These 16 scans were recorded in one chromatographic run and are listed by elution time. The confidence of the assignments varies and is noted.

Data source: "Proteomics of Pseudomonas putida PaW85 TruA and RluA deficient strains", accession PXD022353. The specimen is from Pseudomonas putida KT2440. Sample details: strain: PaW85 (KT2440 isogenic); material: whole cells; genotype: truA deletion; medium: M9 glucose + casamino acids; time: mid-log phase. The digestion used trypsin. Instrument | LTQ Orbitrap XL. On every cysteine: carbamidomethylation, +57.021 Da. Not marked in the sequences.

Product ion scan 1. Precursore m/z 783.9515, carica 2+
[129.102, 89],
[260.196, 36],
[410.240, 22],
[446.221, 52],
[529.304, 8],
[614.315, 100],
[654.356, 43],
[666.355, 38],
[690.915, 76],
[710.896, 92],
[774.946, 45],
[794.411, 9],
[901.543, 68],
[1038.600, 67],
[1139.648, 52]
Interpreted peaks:
m/z 260.196: y2+
m/z 901.543: y9+
m/z 1038.600: y10+
m/z 1139.648: y11+
m/z 690.915: y13++
m/z 666.355: b6+
m/z 794.411: b8+
m/z 654.356: b13++
m/z 710.896: b14++
m/z 129.102: y1-H2O+
m/z 410.240: b4-H2O+
m/z 774.946: precursor-H2O++
First choice: ADKLTHGAGKNTLLK 0.99

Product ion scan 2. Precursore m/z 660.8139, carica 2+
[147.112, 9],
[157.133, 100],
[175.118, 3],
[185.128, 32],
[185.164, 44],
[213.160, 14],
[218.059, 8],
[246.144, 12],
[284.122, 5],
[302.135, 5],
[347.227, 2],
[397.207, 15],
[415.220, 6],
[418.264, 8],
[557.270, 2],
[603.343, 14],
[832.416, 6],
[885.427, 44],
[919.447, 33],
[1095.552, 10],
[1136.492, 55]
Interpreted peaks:
m/z 147.112: y1+
m/z 347.227: y3+
m/z 418.264: y4+
m/z 603.343: y6+
m/z 832.416: y8+
m/z 919.447: y9+
m/z 1136.492: y11+
m/z 185.128: b2+
m/z 157.133: a2+
m/z 218.059: int. GC
First choice: AIGCSNDGQASLK 0.99

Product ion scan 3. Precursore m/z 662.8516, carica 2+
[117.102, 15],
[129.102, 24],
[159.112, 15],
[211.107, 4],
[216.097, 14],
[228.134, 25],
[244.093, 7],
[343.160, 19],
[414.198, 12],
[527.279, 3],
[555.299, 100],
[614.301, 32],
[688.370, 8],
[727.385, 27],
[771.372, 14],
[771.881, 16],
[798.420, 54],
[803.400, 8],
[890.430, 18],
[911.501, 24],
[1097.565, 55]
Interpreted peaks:
m/z 614.301: y5+
m/z 727.385: y6+
m/z 911.501: y8+
m/z 1097.565: y10+
m/z 228.134: b2+
m/z 343.160: b3+
m/z 414.198: b4+
m/z 527.279: b5+
m/z 798.420: b8+
m/z 211.107: b2-NH3+
m/z 216.097: int. SQ
m/z 244.093: int. QD
First choice: VQDALALSQHSR 0.99

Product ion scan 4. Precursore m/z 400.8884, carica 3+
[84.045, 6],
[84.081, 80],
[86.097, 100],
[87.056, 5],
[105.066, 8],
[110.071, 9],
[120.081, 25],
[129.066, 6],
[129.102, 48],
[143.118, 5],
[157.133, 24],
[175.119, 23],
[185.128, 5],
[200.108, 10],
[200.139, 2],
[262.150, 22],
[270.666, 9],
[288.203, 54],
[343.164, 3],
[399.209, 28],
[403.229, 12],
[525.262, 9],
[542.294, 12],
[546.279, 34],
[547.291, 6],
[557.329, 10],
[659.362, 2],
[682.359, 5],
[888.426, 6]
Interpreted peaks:
m/z 175.119: y1+
m/z 262.150: y2+
m/z 399.209: y3+
m/z 200.108: y3++
m/z 546.279: y4+
m/z 659.362: y5+
m/z 888.426: y7+
m/z 200.139: b2+
m/z 542.294: b5+
m/z 525.262: b5-NH3+
m/z 157.133: int. AI-CO
m/z 185.128: int. AI
m/z 84.081: K-NH3 immonium
m/z 86.097: L/I immonium
m/z 87.056: N immonium
m/z 110.071: H immonium
m/z 120.081: F immonium
First choice: KAINDIFHSR 0.99

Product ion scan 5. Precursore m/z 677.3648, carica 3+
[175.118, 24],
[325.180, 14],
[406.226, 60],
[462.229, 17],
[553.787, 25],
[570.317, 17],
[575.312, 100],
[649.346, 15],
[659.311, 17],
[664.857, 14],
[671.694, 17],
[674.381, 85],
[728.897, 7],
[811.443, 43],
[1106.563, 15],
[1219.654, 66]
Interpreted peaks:
m/z 175.118: y1+
m/z 462.229: y4+
m/z 575.312: y5+
m/z 674.381: y6+
m/z 811.443: y7+
m/z 406.226: y7++
m/z 570.317: y11++
m/z 649.346: b5+
m/z 325.180: b5++
m/z 1106.563: b10+
m/z 553.787: b10++
m/z 1219.654: b11+
m/z 671.694: precursor-NH3+++
First choice: RHQQVIETGGLHVIASER 0.90

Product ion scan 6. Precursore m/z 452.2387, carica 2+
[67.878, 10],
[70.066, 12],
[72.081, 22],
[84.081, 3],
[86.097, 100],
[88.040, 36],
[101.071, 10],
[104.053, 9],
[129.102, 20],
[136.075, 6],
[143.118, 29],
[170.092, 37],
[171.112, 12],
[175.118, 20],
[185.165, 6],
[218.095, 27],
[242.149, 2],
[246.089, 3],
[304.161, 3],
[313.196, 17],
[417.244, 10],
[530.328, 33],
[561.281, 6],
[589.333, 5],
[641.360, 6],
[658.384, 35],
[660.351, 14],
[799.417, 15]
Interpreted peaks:
m/z 175.118: y1+
m/z 304.161: y2+
m/z 417.244: y3+
m/z 530.328: y4+
m/z 658.384: y5+
m/z 246.089: b2+
m/z 641.360: y5-NH3+
m/z 218.095: a2+
m/z 242.149: int. QL
m/z 86.097: L/I immonium
m/z 101.071: Q immonium
m/z 104.053: M immonium
First choice: NMQLLER 0.99

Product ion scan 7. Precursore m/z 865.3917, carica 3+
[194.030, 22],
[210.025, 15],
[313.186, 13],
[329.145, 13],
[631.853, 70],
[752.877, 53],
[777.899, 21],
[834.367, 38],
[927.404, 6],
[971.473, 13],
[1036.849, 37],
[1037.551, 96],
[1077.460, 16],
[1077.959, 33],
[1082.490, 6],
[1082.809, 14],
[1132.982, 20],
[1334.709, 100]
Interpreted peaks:
m/z 834.367: y15++
m/z 927.404: y16++
m/z 1077.460: y19++
m/z 313.186: b3+
m/z 1132.982: y20-NH3++
m/z 1077.959: y19++ M+1
First choice: ALQQGNEWYCSQAHLQQGPGHQG 0.60

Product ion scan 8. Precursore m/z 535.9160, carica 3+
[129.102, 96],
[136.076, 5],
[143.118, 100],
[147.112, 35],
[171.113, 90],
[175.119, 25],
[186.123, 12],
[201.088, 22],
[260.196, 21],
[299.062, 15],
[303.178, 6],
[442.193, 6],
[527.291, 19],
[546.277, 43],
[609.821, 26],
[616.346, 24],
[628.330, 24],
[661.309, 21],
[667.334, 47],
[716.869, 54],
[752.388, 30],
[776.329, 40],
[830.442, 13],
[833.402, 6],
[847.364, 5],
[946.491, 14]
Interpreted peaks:
m/z 175.119: y1+
m/z 303.178: y2+
m/z 546.277: y4+
m/z 661.309: y5+
m/z 776.329: y6+
m/z 847.364: y7+
m/z 628.330: b6+
First choice: AKELADMADDGWQR 0.98

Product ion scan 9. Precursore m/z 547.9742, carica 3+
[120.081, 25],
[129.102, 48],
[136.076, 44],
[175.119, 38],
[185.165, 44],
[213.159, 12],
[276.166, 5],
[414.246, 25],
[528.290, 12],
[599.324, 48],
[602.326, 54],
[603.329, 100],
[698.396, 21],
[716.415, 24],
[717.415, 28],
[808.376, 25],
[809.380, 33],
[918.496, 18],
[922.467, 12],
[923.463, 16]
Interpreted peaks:
m/z 175.119: y1+
m/z 414.246: y4+
m/z 528.290: y5+
m/z 599.324: y6+
m/z 698.396: y7+
m/z 213.159: b2+
m/z 185.165: a2+
m/z 136.076: Y immonium
First choice: VIAAAANLGYVANPAAR 0.90

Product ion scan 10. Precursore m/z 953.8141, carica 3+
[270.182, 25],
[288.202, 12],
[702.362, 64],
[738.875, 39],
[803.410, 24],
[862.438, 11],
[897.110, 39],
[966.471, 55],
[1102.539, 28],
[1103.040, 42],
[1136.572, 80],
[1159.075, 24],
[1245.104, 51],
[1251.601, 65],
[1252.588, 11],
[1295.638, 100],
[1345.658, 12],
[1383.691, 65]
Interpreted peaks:
m/z 288.202: y2+
m/z 702.362: y6+
m/z 803.410: y7+
m/z 966.471: y8+
m/z 1136.572: y10+
m/z 1251.601: y11+
m/z 738.875: y13++
m/z 1102.539: y20++
m/z 1159.075: y21++
m/z 1245.104: y23++
m/z 1295.638: y24++
m/z 897.110: y25+++
m/z 270.182: b3+
m/z 1383.691: b14+
m/z 862.438: b17++
m/z 1103.040: y20++ M+1
First choice: GIVTGDLGVDREGNPKDGLYTPGMELR 0.90

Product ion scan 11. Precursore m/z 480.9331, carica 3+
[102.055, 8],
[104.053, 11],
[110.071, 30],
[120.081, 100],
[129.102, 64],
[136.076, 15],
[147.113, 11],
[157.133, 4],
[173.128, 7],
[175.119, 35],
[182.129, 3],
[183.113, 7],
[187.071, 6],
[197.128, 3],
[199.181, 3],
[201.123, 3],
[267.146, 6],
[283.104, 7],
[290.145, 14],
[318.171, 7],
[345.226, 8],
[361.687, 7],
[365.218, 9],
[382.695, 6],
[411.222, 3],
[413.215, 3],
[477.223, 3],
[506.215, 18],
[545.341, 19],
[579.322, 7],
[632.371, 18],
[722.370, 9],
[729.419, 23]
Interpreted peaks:
m/z 175.119: y1+
m/z 345.226: y3+
m/z 545.341: y5+
m/z 632.371: y6+
m/z 729.419: y7+
m/z 365.218: y7++
m/z 413.215: b4+
m/z 283.104: b3-NH3+
m/z 579.322: b6-H2O+
First choice: QGNLLADPSSIGLR 0.90

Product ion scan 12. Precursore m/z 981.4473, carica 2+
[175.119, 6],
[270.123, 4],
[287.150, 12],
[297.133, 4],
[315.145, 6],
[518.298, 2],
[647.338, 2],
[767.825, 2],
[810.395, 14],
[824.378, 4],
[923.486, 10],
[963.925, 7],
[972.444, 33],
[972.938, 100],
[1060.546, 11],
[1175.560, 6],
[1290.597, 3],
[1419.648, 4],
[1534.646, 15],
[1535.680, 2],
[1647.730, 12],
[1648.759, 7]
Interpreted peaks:
m/z 175.119: y1+
m/z 518.298: y4+
m/z 647.338: y5+
m/z 810.395: y6+
m/z 923.486: y7+
m/z 1060.546: y8+
m/z 1175.560: y9+
m/z 1290.597: y10+
m/z 1419.648: y11+
m/z 1534.646: y12+
m/z 767.825: y12++
m/z 1647.730: y13+
m/z 824.378: y13++
m/z 315.145: b2+
m/z 297.133: b2-H2O+
m/z 287.150: a2+
m/z 972.444: precursor-H2O++
m/z 972.938: precursor-NH3++
First choice: QWLDEDDHLYEETLR 0.99

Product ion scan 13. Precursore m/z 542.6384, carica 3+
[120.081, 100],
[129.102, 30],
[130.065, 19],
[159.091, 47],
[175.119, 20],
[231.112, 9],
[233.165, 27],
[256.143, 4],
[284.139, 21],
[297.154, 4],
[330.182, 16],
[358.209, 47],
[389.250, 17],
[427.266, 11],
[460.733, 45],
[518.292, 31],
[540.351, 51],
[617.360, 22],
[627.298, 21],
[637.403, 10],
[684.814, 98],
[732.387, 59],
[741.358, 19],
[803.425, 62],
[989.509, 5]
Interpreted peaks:
m/z 175.119: y1+
m/z 389.250: y3+
m/z 518.292: y4+
m/z 617.360: y5+
m/z 732.387: y6+
m/z 803.425: y7+
m/z 989.509: y8+
m/z 427.266: b4+
m/z 540.351: b5+
m/z 637.403: b6+
m/z 256.143: int. PW-CO
m/z 284.139: int. PW
m/z 159.091: W immonium
First choice: NKIALPWADVETLR 0.99

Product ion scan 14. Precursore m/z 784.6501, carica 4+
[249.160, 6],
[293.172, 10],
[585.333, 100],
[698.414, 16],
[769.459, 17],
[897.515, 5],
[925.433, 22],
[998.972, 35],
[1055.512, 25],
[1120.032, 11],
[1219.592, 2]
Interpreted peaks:
m/z 585.333: y5+
m/z 293.172: y5++
m/z 698.414: y6+
m/z 769.459: y7+
m/z 897.515: y8+
m/z 925.433: b17++
m/z 998.972: b18++
m/z 1055.512: b19++
m/z 1120.032: b20++
m/z 1219.592: b22++
First choice: KTIDIFYGSGTQAHNTDFIEQALPAIER 0.90

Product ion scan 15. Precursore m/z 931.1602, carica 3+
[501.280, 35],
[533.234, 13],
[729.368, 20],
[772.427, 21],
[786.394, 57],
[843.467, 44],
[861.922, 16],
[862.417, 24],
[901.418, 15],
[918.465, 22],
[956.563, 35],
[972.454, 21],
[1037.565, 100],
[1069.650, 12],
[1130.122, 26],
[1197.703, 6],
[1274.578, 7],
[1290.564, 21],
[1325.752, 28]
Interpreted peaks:
m/z 772.427: y8+
m/z 843.467: y9+
m/z 1197.703: y12+
m/z 1325.752: y14+
m/z 1037.565: y21++
m/z 1130.122: y23++
m/z 533.234: b5+
m/z 861.922: b17++
m/z 918.465: b18++
m/z 862.417: b17++ M+1
First choice: AFDQAGKPIAAVCHGAQLLAAAGVLEGR 0.90

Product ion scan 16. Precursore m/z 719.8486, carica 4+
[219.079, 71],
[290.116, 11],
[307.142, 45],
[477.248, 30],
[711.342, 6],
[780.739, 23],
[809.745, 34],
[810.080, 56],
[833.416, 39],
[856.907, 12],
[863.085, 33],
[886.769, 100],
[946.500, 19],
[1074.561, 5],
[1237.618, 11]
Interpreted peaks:
m/z 307.142: y2+
m/z 477.248: y4+
m/z 833.416: y8+
m/z 946.500: y9+
m/z 1074.561: y10+
m/z 1237.618: y11+
m/z 780.739: y20+++
m/z 809.745: y21+++
m/z 863.085: y22+++
m/z 886.769: y23+++
m/z 219.079: b2+
m/z 290.116: b3+
m/z 810.080: y21+++ M+1
First choice: SMACSPEEIRDLLHYQIGALDGICK 0.90